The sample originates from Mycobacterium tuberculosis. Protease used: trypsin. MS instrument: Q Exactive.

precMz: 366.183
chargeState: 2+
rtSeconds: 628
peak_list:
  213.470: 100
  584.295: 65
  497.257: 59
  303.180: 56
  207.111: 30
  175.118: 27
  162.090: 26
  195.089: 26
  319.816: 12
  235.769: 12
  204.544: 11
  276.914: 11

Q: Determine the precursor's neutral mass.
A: 730.351 Da, which is the difference m/z − 1.00728 multiplied by 2.

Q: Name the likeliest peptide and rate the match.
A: FSGHGAR
How sure: 99%

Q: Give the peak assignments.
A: 175.118: y1, 303.180: y3, 497.257: y5, 584.295: y6, 207.111: a2, 195.089: int. GH

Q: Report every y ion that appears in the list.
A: y1, y3, y5 and y6.